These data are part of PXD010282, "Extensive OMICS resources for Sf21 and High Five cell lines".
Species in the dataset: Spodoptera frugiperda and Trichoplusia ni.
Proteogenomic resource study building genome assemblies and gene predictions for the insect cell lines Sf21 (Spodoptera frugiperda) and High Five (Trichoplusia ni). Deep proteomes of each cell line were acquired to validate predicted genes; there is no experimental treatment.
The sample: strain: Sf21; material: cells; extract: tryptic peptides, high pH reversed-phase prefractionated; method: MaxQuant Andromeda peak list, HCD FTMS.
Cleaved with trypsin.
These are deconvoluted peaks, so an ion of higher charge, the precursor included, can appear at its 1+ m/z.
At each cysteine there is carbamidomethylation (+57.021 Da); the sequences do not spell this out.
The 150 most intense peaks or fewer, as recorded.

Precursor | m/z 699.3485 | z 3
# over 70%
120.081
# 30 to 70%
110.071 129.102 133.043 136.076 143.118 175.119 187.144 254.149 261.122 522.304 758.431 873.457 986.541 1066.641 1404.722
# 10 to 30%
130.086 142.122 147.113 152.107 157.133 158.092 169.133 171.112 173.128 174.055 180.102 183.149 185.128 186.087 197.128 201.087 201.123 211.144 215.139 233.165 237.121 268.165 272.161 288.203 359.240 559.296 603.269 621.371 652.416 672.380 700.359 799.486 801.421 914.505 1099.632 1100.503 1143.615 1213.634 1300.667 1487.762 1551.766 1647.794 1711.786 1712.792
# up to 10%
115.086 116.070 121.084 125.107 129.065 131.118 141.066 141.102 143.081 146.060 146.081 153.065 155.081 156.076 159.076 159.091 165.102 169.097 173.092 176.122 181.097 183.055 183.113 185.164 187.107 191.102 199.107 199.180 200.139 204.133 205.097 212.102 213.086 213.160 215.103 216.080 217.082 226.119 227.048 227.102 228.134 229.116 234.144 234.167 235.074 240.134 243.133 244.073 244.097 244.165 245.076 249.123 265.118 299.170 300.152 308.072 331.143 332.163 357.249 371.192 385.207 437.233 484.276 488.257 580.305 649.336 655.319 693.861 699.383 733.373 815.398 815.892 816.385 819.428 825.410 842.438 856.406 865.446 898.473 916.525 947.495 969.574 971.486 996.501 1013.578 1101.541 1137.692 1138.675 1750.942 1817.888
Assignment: LTGLCM[Oxidation]SW[Dioxidation]LIDHVYAIR (0.90)
Modified residues: oxidation on M6 and dioxidation on W8 | Share of listed intensity explained: 39% | Bonds covered: 14 of 16 | Order not shown by the fragments: L1-T2, S7-W8
What each peak is:
* 110.071 = imm H
* 133.043 = imm C(cam)
* 136.076 = imm Y
* 158.092 = y(1)-NH3
* 159.091 = imm W
* 175.119 = y(1)
* 176.122 = y(1) 13C
* 187.144 = a(2)
* 197.128 = b(2)-H2O
* 215.139 = b(2)
* 244.165 = a(3)
* 254.149 = b(3)-H2O
* 272.161 = b(3)
* 288.203 = y(2)
* 331.143 = int. GLC
* 359.240 = y(3)
* 437.233 = y(7)++
* 522.304 = y(4)
* 621.371 = y(5)
* 693.861 = y(11)-H2O++
* 758.431 = y(6)
* 856.406 = y(13)++
* 873.457 = y(7)
* 986.541 = y(8)
* 1099.632 = y(9)
* 1300.667 = y(10)-NH3
* 1404.722 = y(11)
* 1487.762 = y(12)-CH4SO
* 1551.766 = y(12)
* 1647.794 = y(13)-CH4SO
* 1711.786 = y(13)
* 1712.792 = y(13) 13C
* 1817.888 = y(15)-CH4SO